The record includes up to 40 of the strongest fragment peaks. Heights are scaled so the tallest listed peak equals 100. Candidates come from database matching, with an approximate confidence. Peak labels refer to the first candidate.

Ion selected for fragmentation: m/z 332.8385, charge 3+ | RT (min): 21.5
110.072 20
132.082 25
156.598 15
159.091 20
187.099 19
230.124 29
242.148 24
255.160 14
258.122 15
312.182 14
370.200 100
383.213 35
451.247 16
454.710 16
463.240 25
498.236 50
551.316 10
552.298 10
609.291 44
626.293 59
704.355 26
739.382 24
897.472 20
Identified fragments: 370.200 (y6^2) | 626.293 (y5) | 498.236 (y4) | 383.213 (y3) | 463.240 (y7^2) | 242.148 (int. LQ) | 739.382 (y6) | 110.072 (Imm-H) | 159.091 (Imm-W) | 258.122 (b2) | 312.182 (y2)
Assignment: AWLQDAHR
How sure: 99%
PTMs: none
Formula: C44H65N15O12
Monoisotopic mass: 995.4937 Da
Matched intensity: 61%
Bond coverage: 6 of 7
Protein match: Spectrin beta chain, erythrocytic (Sptb, P15508)
Protein's organism: Mus musculus

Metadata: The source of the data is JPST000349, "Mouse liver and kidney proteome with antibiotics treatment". Biological source: Mus musculus. Sample details: material: kidney. Peptides were produced with trypsin as the protease. MS used: TripleTOF 5600.